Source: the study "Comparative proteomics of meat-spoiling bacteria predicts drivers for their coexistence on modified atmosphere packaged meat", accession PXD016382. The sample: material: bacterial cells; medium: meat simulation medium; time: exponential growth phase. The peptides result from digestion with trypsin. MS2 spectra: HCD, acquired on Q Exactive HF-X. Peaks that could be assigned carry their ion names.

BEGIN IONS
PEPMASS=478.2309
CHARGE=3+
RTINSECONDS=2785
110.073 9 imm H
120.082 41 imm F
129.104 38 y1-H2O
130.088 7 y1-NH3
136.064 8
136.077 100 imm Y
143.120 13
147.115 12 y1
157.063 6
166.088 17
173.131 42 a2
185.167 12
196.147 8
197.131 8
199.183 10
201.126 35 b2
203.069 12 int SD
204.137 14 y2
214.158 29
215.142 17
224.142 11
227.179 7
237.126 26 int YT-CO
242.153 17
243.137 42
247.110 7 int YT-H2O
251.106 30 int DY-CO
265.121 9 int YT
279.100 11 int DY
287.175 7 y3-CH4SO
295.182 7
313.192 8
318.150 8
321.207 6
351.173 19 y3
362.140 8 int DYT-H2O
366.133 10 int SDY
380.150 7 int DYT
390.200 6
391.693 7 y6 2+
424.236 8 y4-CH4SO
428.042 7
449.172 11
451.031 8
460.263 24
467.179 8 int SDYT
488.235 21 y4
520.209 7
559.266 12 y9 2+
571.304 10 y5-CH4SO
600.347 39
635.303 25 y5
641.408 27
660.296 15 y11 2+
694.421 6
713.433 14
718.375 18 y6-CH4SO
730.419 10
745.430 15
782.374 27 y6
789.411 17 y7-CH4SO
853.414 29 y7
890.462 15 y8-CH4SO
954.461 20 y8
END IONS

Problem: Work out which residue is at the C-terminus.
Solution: K = lysine.

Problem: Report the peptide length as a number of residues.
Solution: The peptide has 12 residues.

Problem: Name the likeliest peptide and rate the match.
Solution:
* ISDYTAFFHM[Oxidation]GK (confidence 0.99)

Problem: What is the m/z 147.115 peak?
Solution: That peak, m/z 147.115, is y1: the last residue (K), charge 1+.

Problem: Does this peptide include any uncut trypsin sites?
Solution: Missed sites: 0.

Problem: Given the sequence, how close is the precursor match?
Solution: Since the calculated m/z is 478.2237, the error works out to +15.0 ppm.